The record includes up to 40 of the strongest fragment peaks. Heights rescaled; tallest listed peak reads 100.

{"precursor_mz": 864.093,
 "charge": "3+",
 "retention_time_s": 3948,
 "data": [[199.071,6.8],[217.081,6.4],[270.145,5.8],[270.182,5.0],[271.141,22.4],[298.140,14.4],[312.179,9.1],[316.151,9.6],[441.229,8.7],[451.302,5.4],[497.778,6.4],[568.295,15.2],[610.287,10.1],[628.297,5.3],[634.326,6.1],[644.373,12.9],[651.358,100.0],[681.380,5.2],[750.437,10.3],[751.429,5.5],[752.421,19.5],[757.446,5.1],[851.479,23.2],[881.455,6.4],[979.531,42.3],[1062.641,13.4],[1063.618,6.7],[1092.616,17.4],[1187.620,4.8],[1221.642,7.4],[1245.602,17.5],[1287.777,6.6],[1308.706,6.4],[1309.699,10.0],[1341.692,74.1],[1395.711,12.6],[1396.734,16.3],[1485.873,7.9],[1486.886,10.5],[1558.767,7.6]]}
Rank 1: [Acetyl]-SSVQTTVASEYSSEIQTVPIEHR
Probability correct: 99%
Competing matches: none in contention
PTMs: acetylation on the N-terminus; Theoretical neutral mass: 2589.2558 Da; Matched intensity: 53%; Bond coverage: 13 of 22; Protein match: Proteasome subunit beta (PRE7, A0A1D8PLK1); Position in protein: 2-24; Protein's organism: Candida albicans; Observed mass: 2589.257 Da; Residues the ladder does not order: S1-S2, Q4-E10, P19-I20, H22-R23
Identified fragments: {"199.071": "b2-H2O", "217.081": "b2", "298.140": "b3-H2O", "312.179": "y2", "316.151": "b3", "441.229": "y3", "628.297": "b6-H2O", "634.326": "y5-NH3", "651.358": "y5", "750.437": "y6", "851.479": "y7", "979.531": "y8", "1092.616": "y9", "1187.620": "y21^2", "1221.642": "y10", "1308.706": "y11", "1309.699": "y11 13C", "1395.711": "y12", "1558.767": "y13"}

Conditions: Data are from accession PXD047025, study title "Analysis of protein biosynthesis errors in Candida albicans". Material from Candida albicans was analysed. Recorded for this sample: strain: T0; genotype: wild type; material: cells; medium: YPD; time: exponential phase (OD 1.0-1.5). Protease for the digest: trypsin. Recorded on Q Exactive.